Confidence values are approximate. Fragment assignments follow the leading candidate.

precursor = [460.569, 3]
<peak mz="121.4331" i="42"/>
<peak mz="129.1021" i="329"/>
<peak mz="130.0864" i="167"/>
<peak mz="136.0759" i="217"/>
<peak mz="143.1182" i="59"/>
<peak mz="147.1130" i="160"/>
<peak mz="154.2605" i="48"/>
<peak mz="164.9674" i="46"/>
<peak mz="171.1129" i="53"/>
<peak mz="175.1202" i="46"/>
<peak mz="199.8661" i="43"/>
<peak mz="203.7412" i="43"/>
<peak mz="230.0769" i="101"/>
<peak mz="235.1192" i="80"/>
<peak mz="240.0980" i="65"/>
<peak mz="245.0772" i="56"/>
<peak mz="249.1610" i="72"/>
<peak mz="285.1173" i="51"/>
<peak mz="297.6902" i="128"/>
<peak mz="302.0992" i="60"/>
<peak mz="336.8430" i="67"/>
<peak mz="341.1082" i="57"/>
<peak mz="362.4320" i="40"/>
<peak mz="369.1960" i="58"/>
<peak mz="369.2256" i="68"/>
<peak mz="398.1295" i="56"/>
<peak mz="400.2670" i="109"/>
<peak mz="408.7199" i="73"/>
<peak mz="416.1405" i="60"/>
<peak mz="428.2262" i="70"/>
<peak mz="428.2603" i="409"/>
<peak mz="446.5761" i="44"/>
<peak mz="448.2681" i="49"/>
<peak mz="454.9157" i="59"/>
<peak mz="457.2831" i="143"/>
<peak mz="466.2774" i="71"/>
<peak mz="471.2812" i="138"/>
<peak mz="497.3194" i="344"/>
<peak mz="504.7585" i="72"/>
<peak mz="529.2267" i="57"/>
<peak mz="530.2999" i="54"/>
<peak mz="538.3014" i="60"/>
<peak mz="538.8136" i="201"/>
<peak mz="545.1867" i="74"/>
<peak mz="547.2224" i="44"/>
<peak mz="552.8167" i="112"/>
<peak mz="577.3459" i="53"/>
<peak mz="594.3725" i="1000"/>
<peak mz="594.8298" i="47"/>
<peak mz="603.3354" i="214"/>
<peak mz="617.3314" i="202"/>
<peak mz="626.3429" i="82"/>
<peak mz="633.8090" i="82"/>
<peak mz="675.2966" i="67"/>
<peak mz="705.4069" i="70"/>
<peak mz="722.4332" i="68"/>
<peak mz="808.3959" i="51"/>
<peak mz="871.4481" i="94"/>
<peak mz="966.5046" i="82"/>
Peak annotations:
y1 +K 147.1130
y3 +PR 400.2670
y4 +P 497.3194
y4 2+ 249.1610
y5 +P 594.3725
y5 2+ 297.6902
y6 +Q 722.4332
y8 +DE 966.5046
y12 2+ 633.8090
b2 +LG 171.1129
b6 529.2267
y1-H2O 129.1021
y1-NH3 130.0864
y5-NH3 577.3459
y6-NH3 705.4069
a2 143.1182
int. GGD 230.0769
int. DAD 302.0992
int. PPPR 448.2681
Suggested sequence: LGGDADEQPPPRK, 99%
PTMs: none; Formula: C58H94N18O21; Theoretical neutral mass: 1378.6841 Da; Bond coverage: 9 of 12; Source protein: Rab GTPase-binding effector protein 1 isoform X1 (LOC113502180, A0A7E5WFD3); Location: 146-158; Precursor neutral mass: 1378.685 Da

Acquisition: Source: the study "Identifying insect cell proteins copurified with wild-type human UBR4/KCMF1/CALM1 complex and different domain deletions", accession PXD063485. The sample material stems from Trichoplusia ni. Sample conditions: strain: High Five cells; material: purified recombinant human UBR4/KCMF1/CALM1 complex with copurified insect proteins; extract: HisTrap affinity and size-exclusion purification. Enzyme: trypsin. Instrument: Orbitrap Exploris 480; fragmentation: HCD.